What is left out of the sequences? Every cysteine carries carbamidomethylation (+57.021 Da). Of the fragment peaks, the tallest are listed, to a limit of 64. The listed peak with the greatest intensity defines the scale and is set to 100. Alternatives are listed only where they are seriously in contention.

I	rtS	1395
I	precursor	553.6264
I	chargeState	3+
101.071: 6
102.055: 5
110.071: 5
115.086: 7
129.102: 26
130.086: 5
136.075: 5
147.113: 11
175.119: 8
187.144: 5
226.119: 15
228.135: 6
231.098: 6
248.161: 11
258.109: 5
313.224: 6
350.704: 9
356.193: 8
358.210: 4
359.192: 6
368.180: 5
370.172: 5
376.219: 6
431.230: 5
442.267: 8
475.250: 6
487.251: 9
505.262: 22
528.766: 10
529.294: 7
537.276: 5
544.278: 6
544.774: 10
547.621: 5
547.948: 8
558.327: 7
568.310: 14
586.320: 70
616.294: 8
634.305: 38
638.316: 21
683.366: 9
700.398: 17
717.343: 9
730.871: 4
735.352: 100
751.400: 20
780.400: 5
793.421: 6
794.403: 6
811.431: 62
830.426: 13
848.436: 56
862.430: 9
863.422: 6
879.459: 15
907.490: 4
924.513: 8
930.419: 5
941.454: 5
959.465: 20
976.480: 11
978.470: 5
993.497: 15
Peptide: KLAESGPQLTEEQTK
Chance of being right: 0.99
Mods: none; Chemical formula: C70H119N19O27; Calculated monoisotopic mass: 1657.8523 Da; Precursor error: +3.1 ppm; Backbone bonds with an ion: 11 of 14; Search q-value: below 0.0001; From protein: EF-hand domain-containing protein (TGME49_230350, A0A125YWX8); Location: 536-550; Organism: Toxoplasma gondii; Order taken from the database: K1-A3, P7-Q8
Annotated peaks:
y1	147.11
y2	248.16
y3	376.22
y4	505.26
y5	634.31
y6	735.35
y6++	368.18
y7	848.44
y9++	537.28
b3	313.22
b4	442.27
b5	529.29
b6	586.32
b8	811.43
b9	924.51
y1-H2O	129.10
y1-NH3	130.09
y3-H2O	358.21
y3-NH3	359.19
y4-H2O	487.25
y5-H2O	616.29
y6-H2O	717.34
y7-H2O	830.43
y8-NH3	959.47
y9-NH3++	528.77
b6-H2O	568.31
b8-H2O	793.42
b8-NH3	794.40
b9-NH3	907.49
a6	558.33
precursor-H2O+++	547.62
precursor-NH3+++	547.95
PQ internal	226.12
TE internal	231.10
EQ internal	258.11
SGPQ internal	370.17
immonium Q	101.07
immonium E	102.06

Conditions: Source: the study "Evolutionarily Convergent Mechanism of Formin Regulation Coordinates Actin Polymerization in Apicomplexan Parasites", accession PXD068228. Material from Toxoplasma gondii ME49 was analysed. Recorded for this sample: strain: ME49; extract: in-gel tryptic digest. The protein sample was treated with trypsin for digestion. Tandem mass spectra were obtained on Orbitrap Eclipse.